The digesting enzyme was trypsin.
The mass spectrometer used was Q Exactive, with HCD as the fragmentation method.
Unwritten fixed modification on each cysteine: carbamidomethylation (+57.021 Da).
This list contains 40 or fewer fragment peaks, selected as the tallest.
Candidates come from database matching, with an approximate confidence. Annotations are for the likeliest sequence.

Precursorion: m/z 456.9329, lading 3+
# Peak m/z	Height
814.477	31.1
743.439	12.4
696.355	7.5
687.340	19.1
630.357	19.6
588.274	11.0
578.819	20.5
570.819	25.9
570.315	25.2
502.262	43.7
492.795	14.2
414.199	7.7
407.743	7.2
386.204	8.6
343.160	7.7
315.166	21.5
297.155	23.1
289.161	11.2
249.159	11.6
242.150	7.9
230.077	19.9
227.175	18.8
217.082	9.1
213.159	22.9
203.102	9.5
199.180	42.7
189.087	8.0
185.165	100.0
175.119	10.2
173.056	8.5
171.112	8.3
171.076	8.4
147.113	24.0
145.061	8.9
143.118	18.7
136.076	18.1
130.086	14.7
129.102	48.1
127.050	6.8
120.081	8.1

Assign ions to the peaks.
y1 +K 147.11
y5 502.26
y6 +K 630.36
y7 +I 743.44
y8 +A 814.48
y8 2+ 407.74
y10 2+ +GI 492.80
y12 2+ +GD 578.82
b2 +IV 213.16
y1-H2O 129.10
y1-NH3 130.09
a2 185.17
internal-SG-H2O 127.05
internal-GI-CO 143.12
internal-SG 145.06
internal-GI 171.11
internal-GD 173.06
internal-GDG 230.08
internal-GIA 242.15
internal-GDGI 343.16

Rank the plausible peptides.
IVGDGIAIKPSGNK (confidence 0.99)

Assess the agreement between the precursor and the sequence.
That is an error of -0.3 ppm, since the calculated m/z is 456.9330.

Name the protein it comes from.
PTS system glucose-specific EIIA component (crr, B6EJR2), residues 46 to 59.